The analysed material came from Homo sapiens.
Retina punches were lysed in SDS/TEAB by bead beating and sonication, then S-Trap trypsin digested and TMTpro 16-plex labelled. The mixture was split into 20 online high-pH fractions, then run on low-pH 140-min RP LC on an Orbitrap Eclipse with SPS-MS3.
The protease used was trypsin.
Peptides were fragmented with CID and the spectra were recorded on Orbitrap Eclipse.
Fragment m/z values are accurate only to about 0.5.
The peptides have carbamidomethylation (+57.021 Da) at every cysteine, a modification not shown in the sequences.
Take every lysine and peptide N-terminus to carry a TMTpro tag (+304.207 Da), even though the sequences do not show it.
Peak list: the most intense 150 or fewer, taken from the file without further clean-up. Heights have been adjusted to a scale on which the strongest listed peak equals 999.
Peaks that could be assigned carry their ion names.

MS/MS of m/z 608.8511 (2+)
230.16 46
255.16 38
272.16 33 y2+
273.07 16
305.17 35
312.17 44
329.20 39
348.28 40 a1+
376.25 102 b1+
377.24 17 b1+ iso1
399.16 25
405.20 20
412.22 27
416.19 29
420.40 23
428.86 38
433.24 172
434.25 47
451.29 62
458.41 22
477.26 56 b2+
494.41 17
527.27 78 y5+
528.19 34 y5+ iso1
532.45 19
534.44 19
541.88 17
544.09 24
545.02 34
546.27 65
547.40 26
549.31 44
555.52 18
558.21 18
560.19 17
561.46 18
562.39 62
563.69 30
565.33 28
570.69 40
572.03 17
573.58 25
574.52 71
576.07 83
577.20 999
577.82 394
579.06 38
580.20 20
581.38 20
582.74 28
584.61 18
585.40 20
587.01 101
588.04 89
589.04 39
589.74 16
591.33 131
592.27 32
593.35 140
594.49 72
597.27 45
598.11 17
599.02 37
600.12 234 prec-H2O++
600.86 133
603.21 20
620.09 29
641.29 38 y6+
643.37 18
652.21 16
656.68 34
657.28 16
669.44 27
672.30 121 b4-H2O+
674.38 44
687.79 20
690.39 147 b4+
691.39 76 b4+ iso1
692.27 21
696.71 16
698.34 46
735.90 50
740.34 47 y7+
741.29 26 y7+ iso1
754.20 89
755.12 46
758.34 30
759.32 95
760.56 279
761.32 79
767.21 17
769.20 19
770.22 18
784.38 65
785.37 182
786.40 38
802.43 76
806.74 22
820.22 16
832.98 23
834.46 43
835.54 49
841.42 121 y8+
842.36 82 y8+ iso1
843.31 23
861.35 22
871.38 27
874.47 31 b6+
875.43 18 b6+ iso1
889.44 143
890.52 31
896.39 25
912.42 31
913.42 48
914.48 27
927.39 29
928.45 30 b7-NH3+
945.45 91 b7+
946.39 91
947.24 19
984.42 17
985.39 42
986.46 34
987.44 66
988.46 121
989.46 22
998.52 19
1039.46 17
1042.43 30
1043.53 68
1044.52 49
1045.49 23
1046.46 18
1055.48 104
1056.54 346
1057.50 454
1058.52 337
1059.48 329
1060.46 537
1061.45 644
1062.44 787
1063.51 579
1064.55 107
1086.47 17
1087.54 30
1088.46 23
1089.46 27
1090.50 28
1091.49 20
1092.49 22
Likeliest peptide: ATVNPSAPR, probable, 90%
Molecular formula: C46[13C]7H90N14[15N]2O16
Monoisotopic mass: 1215.6896 Da
Mass error: -1.6 ppm
Bonds covered: 6 of 8
Protein: Monocyte differentiation antigen CD14 (CD14, P08571)
Location: 263-271
Precursor neutral mass: 1215.688 Da